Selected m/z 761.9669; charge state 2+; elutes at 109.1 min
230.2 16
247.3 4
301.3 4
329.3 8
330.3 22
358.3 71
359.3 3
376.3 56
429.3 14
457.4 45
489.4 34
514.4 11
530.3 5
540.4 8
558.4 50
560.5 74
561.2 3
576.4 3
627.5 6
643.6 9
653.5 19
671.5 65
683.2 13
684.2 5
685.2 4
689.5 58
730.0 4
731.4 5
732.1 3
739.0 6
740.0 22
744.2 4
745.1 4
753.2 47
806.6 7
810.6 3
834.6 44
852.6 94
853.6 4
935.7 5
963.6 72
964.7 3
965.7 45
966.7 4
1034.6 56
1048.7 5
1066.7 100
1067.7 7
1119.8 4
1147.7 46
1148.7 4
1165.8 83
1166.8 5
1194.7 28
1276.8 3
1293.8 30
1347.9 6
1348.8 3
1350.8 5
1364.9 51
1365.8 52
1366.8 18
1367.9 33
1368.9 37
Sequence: [TMT6plex]-QVTLYEALK[TMT6plex]
Reliability: 0.99
Mods: a TMT 6/10/11-plex tag on the N-terminus and a TMT 6/10/11-plex tag on K9; Formula: C65[13C]8H121N13[15N]2O19; Monoisotopic mass: 1521.9172 Da; Explained intensity: 74%; Protein: DNA endonuclease RBBP8 (RBBP8, Q99708); Position in protein: 518-526; Species: Homo sapiens; Precursor neutral mass: 1521.919 Da; Order taken from the database: none
Explained peaks: 376.3 [y1]; 489.4 [y2]; 560.5 [y3]; 689.5 [y4]; 852.6 [y5]; 965.7 [y6]; 1066.7 [y7]; 1165.8 [y8]; 358.3 [b1]; 457.4 [b2]; 558.4 [b3]; 671.5 [b4]; 834.6 [b5]; 963.6 [b6]; 1034.6 [b7]; 1147.7 [b8]; 1048.7 [y7-H2O]; 540.4 [b3-H2O]; 653.5 [b4-H2O]; 330.3 [a1]; 429.3 [a2]; 530.3 [a3]; 643.6 [a4]; 806.6 [a5]; 935.7 [a6]; 1119.8 [a8]; 753.2 [p-H2O++]; 853.6 [y5 M+1]; 964.7 [b6 M+1]; 966.7 [y6 M+1]; 1067.7 [y7 M+1]; 1166.8 [y8 M+1]

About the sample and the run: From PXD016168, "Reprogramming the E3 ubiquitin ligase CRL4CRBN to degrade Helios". The sample is from Homo sapiens. Protein digestion was performed with trypsin. Spectra from Orbitrap Fusion Lumos, fragmentation method CID. Fragment masses are of low resolution, good to about 0.5 m/z.